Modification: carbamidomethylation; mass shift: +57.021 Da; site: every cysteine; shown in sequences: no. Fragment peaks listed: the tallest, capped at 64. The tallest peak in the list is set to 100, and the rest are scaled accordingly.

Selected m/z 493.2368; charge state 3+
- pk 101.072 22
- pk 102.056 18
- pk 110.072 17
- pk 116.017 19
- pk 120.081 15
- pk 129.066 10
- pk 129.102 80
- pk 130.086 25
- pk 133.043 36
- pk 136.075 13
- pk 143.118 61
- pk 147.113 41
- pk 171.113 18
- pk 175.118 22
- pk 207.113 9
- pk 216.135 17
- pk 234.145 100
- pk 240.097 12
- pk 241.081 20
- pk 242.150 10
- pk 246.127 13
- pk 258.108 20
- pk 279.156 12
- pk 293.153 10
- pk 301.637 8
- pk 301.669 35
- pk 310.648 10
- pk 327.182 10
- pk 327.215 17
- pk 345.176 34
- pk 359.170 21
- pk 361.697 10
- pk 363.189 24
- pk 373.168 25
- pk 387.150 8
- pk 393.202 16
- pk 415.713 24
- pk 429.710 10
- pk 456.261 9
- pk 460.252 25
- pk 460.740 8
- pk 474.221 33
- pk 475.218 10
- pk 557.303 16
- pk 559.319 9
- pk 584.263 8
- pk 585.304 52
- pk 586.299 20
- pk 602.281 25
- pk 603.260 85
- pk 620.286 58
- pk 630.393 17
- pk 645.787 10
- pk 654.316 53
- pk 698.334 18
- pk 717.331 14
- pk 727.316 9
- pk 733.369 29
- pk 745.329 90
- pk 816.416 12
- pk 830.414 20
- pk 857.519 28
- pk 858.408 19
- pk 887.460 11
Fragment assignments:
101.072,immonium Q
102.056,immonium E
129.102,y1-H2O+
130.086,y1-NH3+
133.043,immonium C(cam)
143.118,a2+
147.113,y1+
171.113,b2+
216.135,y2-H2O+
234.145,y2+
240.097,int(QE-H2O)
242.150,int(LQ)
258.108,int(QE)
293.153,b5++
310.648,y5++
327.215,b3+
345.176,y3-H2O+
363.189,y3+
373.168,b6++
387.150,int(QEE)
429.710,b7++
456.261,b4+
474.221,y4-H2O+
557.303,a5+
585.304,b5+
602.281,y5-H2O+
603.260,y5-NH3+
620.286,y5+
645.787,y10-NH3++
717.331,a6+
727.316,b6-H2O+
733.369,y6+
745.329,b6+
830.414,a7+
858.408,b7+
Candidates, best first:
- GLREECLQEESK, very high
Modifications: only the fixed ones
Formula: C59H100N18O24S
Precursor error: +0.5 ppm
Protein: Intraflagellar transport protein 81 homolog (Ift81, O35594)
Protein positions: 552-563
Taxon: Mus musculus
Observed mass: 1476.689 Da
Order not shown by the fragments: G1-L2, Q8-E9

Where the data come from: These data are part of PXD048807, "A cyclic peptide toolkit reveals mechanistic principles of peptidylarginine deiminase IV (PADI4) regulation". The sample comes from Mus musculus. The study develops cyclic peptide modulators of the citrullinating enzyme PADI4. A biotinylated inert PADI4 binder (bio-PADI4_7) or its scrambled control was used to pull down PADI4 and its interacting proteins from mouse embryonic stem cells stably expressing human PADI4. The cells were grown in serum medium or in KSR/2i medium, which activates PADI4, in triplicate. Recorded for this sample: strain: E14 mouse embryonic stem cells; material: cell lysate; genotype: stable expression of human PADI4; extract: cyclic peptide pull-down. Enzymatic digestion was performed using trypsin. MS/MS on Q Exactive, fragmentation by HCD.